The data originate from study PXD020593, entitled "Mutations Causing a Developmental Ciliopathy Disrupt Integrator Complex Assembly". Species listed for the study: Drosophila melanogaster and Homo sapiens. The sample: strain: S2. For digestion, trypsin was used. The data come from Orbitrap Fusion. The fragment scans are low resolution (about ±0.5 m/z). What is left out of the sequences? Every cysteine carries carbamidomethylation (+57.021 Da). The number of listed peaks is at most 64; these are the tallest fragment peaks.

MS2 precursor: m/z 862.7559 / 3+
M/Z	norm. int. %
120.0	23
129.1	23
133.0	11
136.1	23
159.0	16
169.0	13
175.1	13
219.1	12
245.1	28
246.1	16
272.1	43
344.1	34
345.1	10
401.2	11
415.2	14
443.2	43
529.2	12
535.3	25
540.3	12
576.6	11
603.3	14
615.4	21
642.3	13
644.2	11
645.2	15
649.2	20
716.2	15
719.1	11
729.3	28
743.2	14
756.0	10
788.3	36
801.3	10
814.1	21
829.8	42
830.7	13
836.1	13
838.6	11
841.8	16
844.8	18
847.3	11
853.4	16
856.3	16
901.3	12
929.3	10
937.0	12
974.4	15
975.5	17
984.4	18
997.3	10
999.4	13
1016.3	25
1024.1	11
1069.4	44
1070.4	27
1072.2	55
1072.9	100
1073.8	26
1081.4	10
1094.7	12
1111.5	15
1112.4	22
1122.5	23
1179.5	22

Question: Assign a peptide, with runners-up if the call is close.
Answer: VPM[Oxidation]VPVGWSEMQCPQTTIKEPR - high

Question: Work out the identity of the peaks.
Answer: 175.1 [y1]; 272.1 [y2]; 401.2 [y3]; 529.2 [y4]; 642.3 [y5]; 1069.4 [y9]; 535.3 [y9++]; 853.4 [y14++]; 974.4 [y16++]; 1024.1 [y17++]; 1072.9 [y18++]; 829.8 [y21+++]; 344.1 [b3]; 443.2 [b4]; 540.3 [b5]; 169.0 [a2]; 415.2 [a4]; 615.4 [b11++ or y10++]; 159.0 [immonium W]; 1070.4 [y9 iso1]